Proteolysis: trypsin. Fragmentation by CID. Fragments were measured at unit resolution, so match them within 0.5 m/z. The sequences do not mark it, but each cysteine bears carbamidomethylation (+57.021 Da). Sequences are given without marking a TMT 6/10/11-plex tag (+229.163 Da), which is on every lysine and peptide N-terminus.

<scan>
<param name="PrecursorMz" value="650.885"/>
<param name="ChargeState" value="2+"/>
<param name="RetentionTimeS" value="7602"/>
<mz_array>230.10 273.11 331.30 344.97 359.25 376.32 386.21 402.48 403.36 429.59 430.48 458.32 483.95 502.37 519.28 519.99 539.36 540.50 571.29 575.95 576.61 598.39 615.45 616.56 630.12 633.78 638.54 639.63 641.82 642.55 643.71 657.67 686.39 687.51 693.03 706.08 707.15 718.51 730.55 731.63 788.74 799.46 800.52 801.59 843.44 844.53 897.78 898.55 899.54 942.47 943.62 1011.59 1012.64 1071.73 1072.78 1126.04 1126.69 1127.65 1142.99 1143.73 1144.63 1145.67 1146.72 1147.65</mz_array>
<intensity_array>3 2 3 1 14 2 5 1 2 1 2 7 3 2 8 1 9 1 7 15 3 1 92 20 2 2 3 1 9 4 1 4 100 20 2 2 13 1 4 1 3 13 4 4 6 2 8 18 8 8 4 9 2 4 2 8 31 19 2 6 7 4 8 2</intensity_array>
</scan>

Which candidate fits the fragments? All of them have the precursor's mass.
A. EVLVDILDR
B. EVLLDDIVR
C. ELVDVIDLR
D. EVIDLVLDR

D: EVIDLVLDR.

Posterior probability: 99%
Ions assigned:
| m/z | ion |
|---|---|
| 331.30 | a1 |
| 359.25 | b1 |
| 386.21 | y3-NH3 |
| 403.36 | y3 |
| 458.32 | b2 |
| 571.29 | b3 |
| 615.45 | y5 |
| 616.56 | y5 isotope |
| 641.82 | prec-H2O++ |
| 686.39 | b4 |
| 687.51 | b4 isotope |
| 730.55 | y6 |
| 731.63 | y6 isotope |
| 799.46 | b5 |
| 800.52 | b5 isotope |
| 843.44 | y7 |
| 844.53 | y7 isotope |
| 898.55 | b6 |
| 899.54 | b6 isotope |
| 942.47 | y8 |
| 943.62 | y8 isotope |
| 1011.59 | b7 |
| 1012.64 | b7 isotope |
| 1126.69 | b8 |
| 1127.65 | b8 isotope |